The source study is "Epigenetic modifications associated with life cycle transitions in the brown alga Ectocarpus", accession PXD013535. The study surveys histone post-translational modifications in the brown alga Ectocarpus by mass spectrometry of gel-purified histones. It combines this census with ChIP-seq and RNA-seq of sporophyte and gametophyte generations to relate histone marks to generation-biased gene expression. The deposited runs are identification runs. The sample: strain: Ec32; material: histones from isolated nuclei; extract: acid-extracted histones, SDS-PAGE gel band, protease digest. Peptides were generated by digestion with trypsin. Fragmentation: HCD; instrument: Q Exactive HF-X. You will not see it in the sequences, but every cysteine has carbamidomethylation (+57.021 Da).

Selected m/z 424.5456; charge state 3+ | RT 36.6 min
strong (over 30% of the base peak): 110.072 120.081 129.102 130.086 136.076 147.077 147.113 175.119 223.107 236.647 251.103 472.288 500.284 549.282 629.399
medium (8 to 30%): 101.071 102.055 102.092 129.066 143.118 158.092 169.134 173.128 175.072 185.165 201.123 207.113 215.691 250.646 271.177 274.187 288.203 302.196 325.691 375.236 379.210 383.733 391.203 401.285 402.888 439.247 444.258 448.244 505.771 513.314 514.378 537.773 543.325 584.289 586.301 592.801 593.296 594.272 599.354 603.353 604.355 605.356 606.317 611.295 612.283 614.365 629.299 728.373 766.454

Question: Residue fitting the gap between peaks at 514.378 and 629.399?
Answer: Spacing 115.021 -> aspartate (D), residue mass 115.027.

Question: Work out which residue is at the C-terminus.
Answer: That is arginine (R).

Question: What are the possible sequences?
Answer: SSSDEHDILLR - 0.99

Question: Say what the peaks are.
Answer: 102.055 [immonium E], 110.072 [immonium H], 147.077 [a2], 158.092 [y1-17], 175.072 [b2], 175.119 [y1], 271.177 [y2-17], 288.203 [y2], 383.733 [y6^2], 401.285 [y3], 439.247 [y7-18^2], 505.771 [y8^2], 514.378 [y4], 549.282 [y9^2], 584.289 [y10-17^2], 592.801 [y10^2], 629.399 [y5], 766.454 [y6]

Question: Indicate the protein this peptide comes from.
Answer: Uroporphyrinogen decarboxylase, chloroplast (UROD1, D7FQS7), residues 77 to 87.

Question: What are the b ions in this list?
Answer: b2.

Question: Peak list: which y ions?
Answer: y1, y2, y3, y4, y5, y6, y8, y9 and y10.

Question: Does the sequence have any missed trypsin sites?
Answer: Count: 0.